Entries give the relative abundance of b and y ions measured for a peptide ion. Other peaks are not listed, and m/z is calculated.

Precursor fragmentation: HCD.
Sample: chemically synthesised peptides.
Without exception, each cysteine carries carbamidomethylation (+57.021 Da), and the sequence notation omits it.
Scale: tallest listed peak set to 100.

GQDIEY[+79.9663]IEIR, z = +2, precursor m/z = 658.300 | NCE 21
[175.1190, 14] y1; [186.0873, 52] b2; [288.2030, 15] y2; [301.1143, 60] b3; [414.1983, 34] b4;
[417.2456, 15] y3; [451.7046, 2] y6^2; [508.2466, 6] y7^2; [530.3297, 15] y4; [543.2409, 20] b5;
[565.7601, 15] y8^2; [773.3593, 39] y5; [786.2706, 10] b6; [899.3546, 6] b7; [902.4019, 100] y6;
[1015.4860, 39] y7; [1028.3972, 10] b8; [1130.5129, 86] y8; [1141.4813, 6] b9

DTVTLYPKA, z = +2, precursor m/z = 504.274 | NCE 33
[217.0819, 29] b2; [218.1499, 15] y2; [315.2027, 100] y3; [316.1503, 3] b3; [417.1980, 5] b4;
[478.2660, 26] y4; [591.3501, 9] y5; [692.3978, 29] y6; [791.4662, 12] y7

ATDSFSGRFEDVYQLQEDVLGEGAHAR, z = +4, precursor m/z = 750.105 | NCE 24
[173.0921, 43] b2; [175.1190, 4] y1; [246.1561, 4] y2; [288.1190, 8] b3; [349.1725, 8] y7^2;
[375.1510, 12] b4; [383.2150, 8] y3; [405.7145, 8] y8^2; [427.8776, 2] y12^3; [455.2487, 6] y9^2;
[465.5723, 4] y13^3; [508.2585, 6] y14^3; [511.2736, 16] y5; [512.7621, 10] y10^2; [522.2195, 6] b5;
[549.7462, 2] b10^2; [562.6129, 16] y15^3; [577.2834, 18] y11^2; [607.2596, 20] b11^2; [609.2515, 2] b6;
[640.3162, 8] y6; [641.3127, 43] y12^2; [656.7938, 14] b12^2; [697.3376, 51] y7; [697.8548, 59] y13^2;
[738.3255, 8] b13^2; [761.8840, 41] y14^2; [797.0559, 14] y21^3; [802.3548, 18] b14^2; [810.4217, 27] y8;
[822.3741, 2] b8; [826.0666, 49] y22^3; [843.4157, 45] y15^2; [858.8969, 10] b15^2; [875.0894, 24] y23^3;
[892.9500, 10] y16^2; [904.1000, 39] y24^3; [909.4901, 8] y9; [922.9261, 2] b16^2; [942.4424, 100] y25^3;
[950.4634, 8] y17^2; [976.1249, 10] y26^3; [1024.5171, 10] y10; [1044.9609, 4] b18^2; [1098.4851, 4] b10;
[1153.5596, 12] y11; [1213.5120, 12] b11; [1281.6182, 4] y12; [1312.5804, 20] b12; [1394.7023, 2] y13;
[1475.6438, 8] b13; [1603.7023, 2] b14

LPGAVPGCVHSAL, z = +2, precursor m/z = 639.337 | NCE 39
[132.1019, 14] y1; [203.1390, 3] y2; [211.1441, 16] b2; [268.1656, 35] b3; [339.2027, 43] b4;
[420.7053, 5] y8^2; [427.2299, 70] y4; [438.2711, 11] b5; [526.2984, 8] y5; [686.3290, 3] y6;
[743.3505, 8] y7; [752.3760, 3] b8; [840.4033, 100] y8; [939.4717, 8] y9; [1067.5303, 11] y11

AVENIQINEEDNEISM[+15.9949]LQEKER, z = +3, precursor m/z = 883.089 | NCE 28
[171.1128, 36] b2; [175.1190, 15] y1; [300.1554, 13] b3; [304.1616, 10] y2; [414.1983, 37] b4;
[432.2565, 10] y3; [527.2824, 31] b5; [561.2991, 12] y4; [689.3577, 15] y5; [696.8430, 11] y11^2;
[754.3565, 9] y12^2; [818.8778, 8] y13^2; [882.4680, 12] b8; [940.4205, 100] y15^2; [996.9626, 93] y16^2;
[1036.5092, 41] y8; [1060.9918, 90] y17^2; [1117.5339, 37] y18^2; [1149.5933, 13] y9; [1174.5554, 33] y19^2;
[1239.0767, 27] y20^2; [1392.6787, 12] y11; [1636.7483, 8] y13

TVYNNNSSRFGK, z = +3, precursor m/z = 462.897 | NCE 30
[147.1128, 22] y1; [201.1234, 26] b2; [204.1343, 6] y2; [351.2027, 6] y3; [398.2090, 5] y7^2;
[455.2305, 20] y8^2; [512.2520, 31] y9^2; [593.7836, 100] y10^2; [643.3178, 8] y11^2; [681.3679, 20] y6;
[795.4108, 15] y7; [909.4537, 26] y8; [1023.4966, 10] y9

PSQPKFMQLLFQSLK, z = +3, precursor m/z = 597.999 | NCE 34
[147.1128, 56] y1; [185.0921, 30] b2; [260.1969, 22] y2; [313.1506, 27] b3; [343.1870, 8] b6^2;
[347.2289, 35] y3; [410.2034, 6] b4; [472.7366, 8] b8^2; [475.2875, 24] y4; [529.2786, 11] b9^2;
[585.8206, 6] b10^2; [622.3559, 100] y5; [685.3668, 12] b6; [735.4399, 76] y6; [740.4232, 58] y12^2;
[847.9686, 15] y14^2; [848.5240, 54] y7; [944.4658, 18] b8; [976.5826, 25] y8; [1057.5499, 10] b9;
[1107.6230, 21] y9; [1254.6915, 22] y10; [1382.7865, 6] y11; [1479.8392, 7] y12

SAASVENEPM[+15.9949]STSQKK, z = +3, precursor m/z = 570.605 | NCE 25
[159.0764, 35] b2; [230.1135, 12] b3; [317.1456, 5] b4; [416.2140, 1] b5; [461.7368, 6] y8^2;
[545.2566, 4] b6; [583.2795, 8] y10^2; [647.8008, 31] y11^2; [697.3350, 28] y12^2; [740.8510, 62] y13^2;
[776.3696, 100] y14^2; [811.8881, 4] y15^2; [922.4662, 5] y8

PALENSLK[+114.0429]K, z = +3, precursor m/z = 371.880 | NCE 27
[147.1128, 30] y1; [169.0972, 50] b2; [282.1812, 38] b3; [352.2085, 11] y5^2; [389.2507, 100] y2;
[411.2238, 55] b4; [502.3347, 41] y3; [525.2667, 32] b5; [589.3668, 18] y4; [612.2988, 18] b6;
[703.4097, 8] y5; [725.3828, 3] b7